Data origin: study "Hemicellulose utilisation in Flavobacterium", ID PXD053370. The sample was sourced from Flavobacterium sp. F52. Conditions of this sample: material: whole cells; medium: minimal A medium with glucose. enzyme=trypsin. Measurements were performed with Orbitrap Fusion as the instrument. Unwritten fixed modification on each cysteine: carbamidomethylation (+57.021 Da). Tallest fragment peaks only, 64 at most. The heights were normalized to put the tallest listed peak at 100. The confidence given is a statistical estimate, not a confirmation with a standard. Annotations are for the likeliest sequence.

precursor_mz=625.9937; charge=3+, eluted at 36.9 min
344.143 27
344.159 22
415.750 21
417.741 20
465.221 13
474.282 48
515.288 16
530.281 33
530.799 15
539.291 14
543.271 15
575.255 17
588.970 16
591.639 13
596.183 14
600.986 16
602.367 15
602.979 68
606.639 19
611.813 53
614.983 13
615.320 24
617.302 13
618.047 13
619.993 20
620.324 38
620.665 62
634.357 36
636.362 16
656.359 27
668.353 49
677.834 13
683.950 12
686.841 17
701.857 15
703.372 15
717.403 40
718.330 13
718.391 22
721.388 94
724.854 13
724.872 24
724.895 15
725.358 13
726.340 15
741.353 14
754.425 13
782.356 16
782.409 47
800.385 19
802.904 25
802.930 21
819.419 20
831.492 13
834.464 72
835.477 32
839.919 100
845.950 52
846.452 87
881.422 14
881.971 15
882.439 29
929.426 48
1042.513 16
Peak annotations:
y6	721.388
y14²⁺ 13C	846.452
y7	834.464
y14²⁺	845.950
b8	929.426
y8²⁺	474.282
precursor-NH3³⁺	620.324
y5	634.357
y9-NH3²⁺	530.281
b6²⁺	344.159
precursor-H2O³⁺	619.993
y7²⁺	417.741
b7	800.385
b9	1042.513
y6-H2O	703.372
b8²⁺	465.221
b12-NH3²⁺	677.834
Putative IDs:
1. NASEREIEILSEMVKK [0.90]
Modified residues: none
Calculated monoisotopic mass: 1874.9772 Da
Neutral mass: 1874.959 Da
Order not shown by the fragments: N1-A2, S3-E6, E12-K16